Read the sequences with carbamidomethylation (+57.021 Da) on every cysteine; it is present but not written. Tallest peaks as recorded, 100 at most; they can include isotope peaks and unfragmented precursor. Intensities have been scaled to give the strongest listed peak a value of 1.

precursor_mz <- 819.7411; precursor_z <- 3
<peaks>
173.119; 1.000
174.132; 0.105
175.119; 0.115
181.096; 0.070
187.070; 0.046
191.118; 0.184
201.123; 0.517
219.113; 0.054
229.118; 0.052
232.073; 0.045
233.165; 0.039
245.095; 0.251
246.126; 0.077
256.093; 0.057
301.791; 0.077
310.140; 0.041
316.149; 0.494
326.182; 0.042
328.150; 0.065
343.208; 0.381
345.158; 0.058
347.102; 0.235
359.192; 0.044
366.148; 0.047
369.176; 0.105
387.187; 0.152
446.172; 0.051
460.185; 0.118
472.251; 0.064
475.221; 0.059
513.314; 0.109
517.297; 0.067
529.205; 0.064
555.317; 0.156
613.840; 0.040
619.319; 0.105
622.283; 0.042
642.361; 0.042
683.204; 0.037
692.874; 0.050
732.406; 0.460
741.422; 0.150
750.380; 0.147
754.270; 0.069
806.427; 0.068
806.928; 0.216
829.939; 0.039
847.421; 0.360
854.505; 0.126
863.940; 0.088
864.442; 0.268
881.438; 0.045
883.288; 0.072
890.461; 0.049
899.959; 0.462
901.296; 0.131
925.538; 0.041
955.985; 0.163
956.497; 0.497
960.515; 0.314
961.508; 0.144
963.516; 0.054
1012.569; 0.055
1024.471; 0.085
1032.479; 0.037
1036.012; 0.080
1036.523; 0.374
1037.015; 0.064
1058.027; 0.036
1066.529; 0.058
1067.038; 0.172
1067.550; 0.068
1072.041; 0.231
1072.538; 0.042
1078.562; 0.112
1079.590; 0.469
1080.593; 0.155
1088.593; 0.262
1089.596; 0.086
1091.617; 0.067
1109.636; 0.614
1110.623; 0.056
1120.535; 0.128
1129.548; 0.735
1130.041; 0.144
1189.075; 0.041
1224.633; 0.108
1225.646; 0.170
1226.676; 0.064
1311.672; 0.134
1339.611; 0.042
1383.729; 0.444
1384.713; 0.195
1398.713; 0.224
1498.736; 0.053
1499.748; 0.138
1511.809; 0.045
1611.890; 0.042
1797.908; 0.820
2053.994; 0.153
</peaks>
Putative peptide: SIDACLADLDGTHKIDIFEPAR
Match probability: 99%
Theoretical neutral mass: 2456.2006 Da; Intensity explained: 38%; Bonds covered: 18 of 21; Observed mass: 2456.201 Da; Order not shown by the fragments: S1-I2, G11-T12, P20-A21
Fragment ions: 175.119 = y1, 343.208 = y3, 472.251 = y4, 619.319 = y5, 732.406 = y6, 847.421 = y7, 960.515 = y8, 1088.593 = y9, 1225.646 = y10, 1383.729 = y12, 1498.736 = y13, 806.427 = y14^2, 863.940 = y15^2, 1797.908 = y16, 955.985 = y17^2, 1036.012 = y18^2, 201.123 = b2, 316.149 = b3, 387.187 = b4, 326.182 = y3-17, 890.461 = y16-18^2, 2053.994 = y18-17, 1120.535 = y20-17^2, 369.176 = b4-18, 529.205 = b5-18, 359.192 = a4, 345.158 = internal-ACL, 347.102 = internal-DAC, 460.185 = internal-IDAC, 1089.596 = y9 M+1

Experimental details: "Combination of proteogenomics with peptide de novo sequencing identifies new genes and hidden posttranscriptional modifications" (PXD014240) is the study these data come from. Origin (species): Sordaria macrospora. Recorded for this sample: strain: R19027 (wild type); genotype: wild type; genome: PRJNA391581; material: mycelium; time: 7 days; medium: BMM liquid medium; method: trypsin digestion, pH 8. The sample was digested using trypsin.